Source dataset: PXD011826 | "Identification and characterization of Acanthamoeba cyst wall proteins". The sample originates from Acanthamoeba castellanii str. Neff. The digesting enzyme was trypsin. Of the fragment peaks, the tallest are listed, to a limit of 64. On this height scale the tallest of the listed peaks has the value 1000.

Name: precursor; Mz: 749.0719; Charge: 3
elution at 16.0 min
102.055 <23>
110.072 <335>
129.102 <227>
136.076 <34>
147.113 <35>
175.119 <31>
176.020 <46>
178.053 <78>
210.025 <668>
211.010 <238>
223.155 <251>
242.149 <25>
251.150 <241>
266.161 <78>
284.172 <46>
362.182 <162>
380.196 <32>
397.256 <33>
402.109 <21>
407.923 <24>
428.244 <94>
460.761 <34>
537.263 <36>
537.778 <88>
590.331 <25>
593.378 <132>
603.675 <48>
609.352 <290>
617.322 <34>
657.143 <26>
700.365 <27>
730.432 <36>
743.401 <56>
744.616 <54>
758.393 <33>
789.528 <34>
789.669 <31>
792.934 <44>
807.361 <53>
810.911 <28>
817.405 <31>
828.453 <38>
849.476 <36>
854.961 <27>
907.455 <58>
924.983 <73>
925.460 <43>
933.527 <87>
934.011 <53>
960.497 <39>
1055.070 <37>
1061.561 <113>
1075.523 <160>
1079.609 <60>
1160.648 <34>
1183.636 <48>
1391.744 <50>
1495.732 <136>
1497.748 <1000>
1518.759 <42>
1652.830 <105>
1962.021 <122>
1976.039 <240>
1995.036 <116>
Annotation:
* 147.113 = y1 +K
* 284.172 = y2 +H
* 397.256 = y3 +L
* 593.378 = y5 +PV
* 730.432 = y6 +H
* 1061.561 = y9 +TTE
* 1160.648 = y10 +V
* 828.453 = y14++
* 933.527 = y16++ +PI
* 1995.036 = y17 +E
* 251.150 = b2 +HI
* 380.196 = b3 +E
* 590.331 = b5 +PI
* 428.244 = b7++ +HK
* 758.393 = b13++
* 1652.830 = b14 +H
* 924.983 = b16++ +PV
* 1962.021 = b17 +L
* 129.102 = y1-H2O
* 266.161 = y2-H2O
* 362.182 = b3-H2O
* 1497.748 = b13-H2O
* 223.155 = a2
* 743.401 = parent-NH3+++
* 102.055 = E immonium
* 110.072 = H immonium
Peptide matches:
- HIEPIHKTEVTTEHPVLHK: very strong
Mods: none; Molecular formula: C101H161N29O29; Error: -3.4 ppm; Matched intensity: 54%; Cleavages seen: 11 of 18; Measured neutral mass: 2244.194 Da; Residues whose order the peaks leave open: H1-I2, P4-I5, H6-K7, T8-E9, T11-E13, P15-V16